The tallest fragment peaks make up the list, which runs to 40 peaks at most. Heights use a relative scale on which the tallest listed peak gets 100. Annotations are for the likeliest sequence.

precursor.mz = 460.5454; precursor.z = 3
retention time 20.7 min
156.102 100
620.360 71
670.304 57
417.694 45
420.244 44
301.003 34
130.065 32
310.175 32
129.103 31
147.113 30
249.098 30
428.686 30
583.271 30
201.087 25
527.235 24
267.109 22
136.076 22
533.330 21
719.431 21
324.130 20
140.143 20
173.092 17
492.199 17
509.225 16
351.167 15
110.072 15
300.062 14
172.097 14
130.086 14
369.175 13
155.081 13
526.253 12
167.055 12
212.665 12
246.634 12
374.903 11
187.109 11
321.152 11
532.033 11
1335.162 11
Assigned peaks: 670.304: y_6; 310.175: y_2; 129.103: y_1-H2O; 147.113: y_1; 249.098: b_2-H2O; 583.271: y_5; 267.109: b_2; 136.076: immonium Y; 324.130: b_3; 492.199: b_4-H2O; 509.225: y_4-NH3; 110.072: immonium H; 130.086: y_1-NH3; 526.253: y_4
Peptide call: EHGWK[+72.0211]SGSEYK
Posterior probability: 90%
Mods: lactylation on K5; Precursor mass error: -0.7 ppm; Bonds covered: 7 of 10; Termini: one end was not made by the enzyme; Order taken from the database: E1-H2, W4-K5, S8-E9

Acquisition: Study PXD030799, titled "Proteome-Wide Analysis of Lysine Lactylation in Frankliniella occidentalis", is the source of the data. The sample under study is from Frankliniella sp. BIOUG14947-G11. Survey of lysine lactylation across the proteome of the western flower thrips, a vector of plant viruses. Whole thrips proteins were digested and lactylated peptides were enriched with an anti-lactyllysine antibody; there are no experimental groups. Enzyme: trypsin. The peptide ions were fragmented by HCD; the mass spectrometer was Q Exactive HF.